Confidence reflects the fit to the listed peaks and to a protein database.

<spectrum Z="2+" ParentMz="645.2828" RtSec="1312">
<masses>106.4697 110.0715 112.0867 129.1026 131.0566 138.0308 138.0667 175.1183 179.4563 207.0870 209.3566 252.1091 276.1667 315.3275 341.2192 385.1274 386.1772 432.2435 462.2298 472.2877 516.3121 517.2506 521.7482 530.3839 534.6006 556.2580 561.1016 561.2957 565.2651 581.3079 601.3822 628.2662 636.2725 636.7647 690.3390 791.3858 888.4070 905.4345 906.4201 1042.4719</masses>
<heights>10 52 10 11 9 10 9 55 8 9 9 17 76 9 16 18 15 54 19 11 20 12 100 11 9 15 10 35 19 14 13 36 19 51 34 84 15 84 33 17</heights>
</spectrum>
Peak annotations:
y1+	175.1183
y2+	276.1667
y4+	462.2298
y5+	561.2957
y6+	690.3390
y7+	791.3858
y8+	905.4345
y9++	521.7482
y10++	565.2651
b3+	385.1274
y8-NH3+	888.4070
y10-H2O++	556.2580
p-H2O++	636.2725
p-NH3++	636.7647
internal-HN	252.1091
immonium H	110.0715
immonium R-NH3	112.0867
Top candidate: C[Carbamidomethyl]SHNTEVGETR
Chance of being right: 99%
Not ruled out: none found
Mods: carbamidomethylation on C1
Matched intensity: 67%
Bonds covered: 9 of 10
Protein: HMG box transcription factor BBX (BBX, Q8WY36)
Position in protein: 874-884
Organism: Homo sapiens
Neutral mass: 1288.551 Da
Residues the ladder does not order: G8-E9

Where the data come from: Sample source (organism): Homo sapiens. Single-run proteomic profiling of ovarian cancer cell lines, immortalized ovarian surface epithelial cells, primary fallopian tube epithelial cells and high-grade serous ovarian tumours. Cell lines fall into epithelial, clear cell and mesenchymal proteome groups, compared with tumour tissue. The sample: material: cell line; strain: KURAMOCHI. Protease: trypsin. Peptides were fragmented with HCD.